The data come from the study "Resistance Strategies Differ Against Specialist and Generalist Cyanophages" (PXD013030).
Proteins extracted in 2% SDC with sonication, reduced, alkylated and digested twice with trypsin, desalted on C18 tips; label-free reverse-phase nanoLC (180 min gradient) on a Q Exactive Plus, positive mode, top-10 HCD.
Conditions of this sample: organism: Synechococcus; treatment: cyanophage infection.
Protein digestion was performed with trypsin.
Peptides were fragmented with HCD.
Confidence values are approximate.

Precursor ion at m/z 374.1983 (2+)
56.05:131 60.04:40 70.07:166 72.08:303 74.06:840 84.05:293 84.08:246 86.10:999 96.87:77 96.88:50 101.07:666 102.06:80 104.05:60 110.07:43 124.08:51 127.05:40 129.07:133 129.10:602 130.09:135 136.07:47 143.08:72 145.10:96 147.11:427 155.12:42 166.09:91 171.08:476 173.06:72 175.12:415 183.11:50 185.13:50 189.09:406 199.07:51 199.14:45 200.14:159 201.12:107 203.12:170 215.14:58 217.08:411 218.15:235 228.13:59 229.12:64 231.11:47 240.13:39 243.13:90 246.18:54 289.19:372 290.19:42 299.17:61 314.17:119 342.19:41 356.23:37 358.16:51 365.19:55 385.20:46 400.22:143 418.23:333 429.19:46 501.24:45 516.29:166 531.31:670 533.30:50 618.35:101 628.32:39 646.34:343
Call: TDIEAAK (99%)
Modifications: none
Calculated mass: 746.3810 Da
Explained intensity: 63%
Bond coverage: 6 of 6
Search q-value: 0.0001
Order not shown by the fragments: none
Peak annotations: 74.06 is a1, 84.05 is Imm-E-H2O, 84.08 is Imm-K-NH3, 86.10 is Imm-L/I, 102.06 is Imm-E, 129.10 is y1-H2O, 130.09 is y1-NH3, 143.08 is int(AA), 147.11 is y1, 189.09 is a2, 199.07 is b2-H2O, 200.14 is y2-H2O, 201.12 is y2-NH3, 215.14 is int(IE-CO), 217.08 is b2, 218.15 is y2, 229.12 is int(DI), 243.13 is int(IE), 289.19 is y3, 314.17 is int(IEA), 358.16 is int(DIE), 400.22 is y4-H2O, 418.23 is y4, 531.31 is y5, 646.34 is y6